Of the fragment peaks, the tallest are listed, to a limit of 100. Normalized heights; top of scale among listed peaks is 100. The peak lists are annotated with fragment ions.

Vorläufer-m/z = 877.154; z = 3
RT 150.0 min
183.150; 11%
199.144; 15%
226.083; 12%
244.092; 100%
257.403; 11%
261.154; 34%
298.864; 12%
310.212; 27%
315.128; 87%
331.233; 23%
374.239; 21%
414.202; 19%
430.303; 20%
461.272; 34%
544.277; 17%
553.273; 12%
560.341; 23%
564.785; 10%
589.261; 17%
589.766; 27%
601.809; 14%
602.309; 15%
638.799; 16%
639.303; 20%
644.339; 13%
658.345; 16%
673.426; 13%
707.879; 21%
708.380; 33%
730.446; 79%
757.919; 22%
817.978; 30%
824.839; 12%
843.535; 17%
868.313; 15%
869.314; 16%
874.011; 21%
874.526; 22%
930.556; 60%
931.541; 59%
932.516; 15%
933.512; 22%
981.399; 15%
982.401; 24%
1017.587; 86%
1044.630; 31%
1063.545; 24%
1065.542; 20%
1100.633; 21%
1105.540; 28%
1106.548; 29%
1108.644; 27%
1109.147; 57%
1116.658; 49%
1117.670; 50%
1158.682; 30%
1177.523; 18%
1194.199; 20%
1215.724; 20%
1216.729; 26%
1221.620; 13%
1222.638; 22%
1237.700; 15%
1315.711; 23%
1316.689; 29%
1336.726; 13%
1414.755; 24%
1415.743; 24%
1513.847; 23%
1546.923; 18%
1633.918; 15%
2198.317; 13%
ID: no peptide assigned

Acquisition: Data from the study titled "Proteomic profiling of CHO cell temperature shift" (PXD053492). Sample: Cricetulus griseus. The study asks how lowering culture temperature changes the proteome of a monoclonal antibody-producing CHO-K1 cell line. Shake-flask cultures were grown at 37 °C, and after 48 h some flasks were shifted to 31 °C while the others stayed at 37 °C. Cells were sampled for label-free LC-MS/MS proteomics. Peptides were produced with trypsin as the protease. Fragmentation by HCD; spectra measured on Orbitrap Eclipse.